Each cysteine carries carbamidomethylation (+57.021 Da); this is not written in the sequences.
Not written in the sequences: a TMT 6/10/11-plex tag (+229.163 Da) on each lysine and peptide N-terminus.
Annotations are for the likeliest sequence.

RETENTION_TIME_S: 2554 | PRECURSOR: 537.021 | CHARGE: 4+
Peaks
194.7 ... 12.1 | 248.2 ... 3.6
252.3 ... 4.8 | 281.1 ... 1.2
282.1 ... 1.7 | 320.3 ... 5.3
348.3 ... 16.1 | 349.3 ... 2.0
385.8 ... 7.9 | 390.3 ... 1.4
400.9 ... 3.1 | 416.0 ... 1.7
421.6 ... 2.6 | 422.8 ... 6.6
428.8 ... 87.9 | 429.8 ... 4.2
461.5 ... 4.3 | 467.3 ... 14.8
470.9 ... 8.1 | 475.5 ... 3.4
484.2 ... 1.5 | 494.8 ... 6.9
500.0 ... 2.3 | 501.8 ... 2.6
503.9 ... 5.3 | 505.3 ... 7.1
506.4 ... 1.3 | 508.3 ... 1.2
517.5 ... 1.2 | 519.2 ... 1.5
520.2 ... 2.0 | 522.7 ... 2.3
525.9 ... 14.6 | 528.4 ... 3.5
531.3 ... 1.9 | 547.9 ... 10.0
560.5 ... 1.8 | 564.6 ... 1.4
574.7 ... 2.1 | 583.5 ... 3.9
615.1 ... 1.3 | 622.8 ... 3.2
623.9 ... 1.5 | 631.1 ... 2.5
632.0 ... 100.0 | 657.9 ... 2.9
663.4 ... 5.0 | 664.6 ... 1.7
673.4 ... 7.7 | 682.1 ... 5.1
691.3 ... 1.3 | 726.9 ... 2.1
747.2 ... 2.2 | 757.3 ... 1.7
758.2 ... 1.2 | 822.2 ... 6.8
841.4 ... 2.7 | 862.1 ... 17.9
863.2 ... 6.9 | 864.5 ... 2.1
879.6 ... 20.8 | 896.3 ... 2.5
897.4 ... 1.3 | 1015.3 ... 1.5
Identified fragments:
194.7,y3++
632.0,y5
428.8,y11+++
747.2,b4
862.1,b5
673.4,b9++
879.6,b13++
863.2,b5 13C
Interpretation: CDLEDERVVPAEDGRR
ID confidence: 0.99
Modified residues: only the fixed ones; Formula: C84[13C]4H146N27[15N]O32S; Theoretical neutral mass: 2144.0483 Da; Share of listed intensity explained: 54%; Bonds covered: 5 of 15; Protein match: Ras-related protein Rab-3D (RAB3D, O95716); Precursor neutral mass: 2144.055 Da; Stretches of unproven order: C1-E4, E6-V9, P10-A11, E12-D13, G14-R16

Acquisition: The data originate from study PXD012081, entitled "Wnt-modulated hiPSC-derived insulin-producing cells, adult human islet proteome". The origin of the sample is Homo sapiens. Conditions of this sample: run type: fraction series; material: hiPSC-derived pancreatic endocrine cells and adult pancreatic islets (mixed in TMT pool); extract: basic pH reversed-phase peptide fraction. Digested with trypsin. Spectra were acquired by CID fragmentation; the instrument was Orbitrap Fusion. Fragment masses are of low resolution, good to about 0.5 m/z.